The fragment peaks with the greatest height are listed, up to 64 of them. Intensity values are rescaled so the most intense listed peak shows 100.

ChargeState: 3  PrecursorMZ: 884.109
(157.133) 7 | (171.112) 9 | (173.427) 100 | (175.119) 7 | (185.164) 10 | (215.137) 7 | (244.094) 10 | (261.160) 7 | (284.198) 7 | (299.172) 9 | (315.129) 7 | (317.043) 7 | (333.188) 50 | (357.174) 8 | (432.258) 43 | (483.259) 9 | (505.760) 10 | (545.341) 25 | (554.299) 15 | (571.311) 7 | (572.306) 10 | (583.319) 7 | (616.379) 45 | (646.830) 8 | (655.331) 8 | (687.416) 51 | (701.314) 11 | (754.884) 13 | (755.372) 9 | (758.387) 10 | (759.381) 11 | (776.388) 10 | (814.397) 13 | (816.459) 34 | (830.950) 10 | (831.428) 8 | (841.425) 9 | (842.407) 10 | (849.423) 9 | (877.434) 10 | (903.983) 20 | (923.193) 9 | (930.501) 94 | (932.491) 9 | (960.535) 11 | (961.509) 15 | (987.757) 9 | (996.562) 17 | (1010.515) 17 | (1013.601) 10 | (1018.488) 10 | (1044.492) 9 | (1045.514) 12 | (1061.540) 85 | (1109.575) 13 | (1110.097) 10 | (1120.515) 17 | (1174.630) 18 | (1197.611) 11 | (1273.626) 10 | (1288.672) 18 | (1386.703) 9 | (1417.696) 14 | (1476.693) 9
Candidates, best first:
1. VAQTTAGFTGADLENLMNEAAIVSAR - very strong
Formula: C112H184N32O40S | Share of listed intensity explained: 58% | Neutral mass: 2649.305 Da | Order taken from the database: V1-A2, T4-A6, G7-F8, G10-D12, S24-A25
Peaks accounted for: 930.50 -> y9; 1061.54 -> y10; 687.42 -> y7; 333.19 -> y3; 616.38 -> y6; 432.26 -> y4; 816.46 -> y8; 545.34 -> y5; 1174.63 -> y11; 1288.67 -> y12; 1120.52 -> b12; 554.30 -> b6-H2O; 1417.70 -> y13; 814.40 -> y15-H2O++; 244.09 -> EN internal; 572.31 -> b6; 877.43 -> b9; 758.39 -> b8-H2O; 776.39 -> b8; 299.17 -> b3; 483.26 -> b5-H2O; 1476.69 -> b15; 171.11 -> b2; 357.17 -> LEN internal; 315.13 -> NEA internal; 175.12 -> y1; 284.20 -> AIV internal

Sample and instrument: Sample conditions: material: cell lysate; treatment: vehicle (DMSO); time: 4 h. Proteolytic enzyme: trypsin. MS used: Orbitrap Fusion.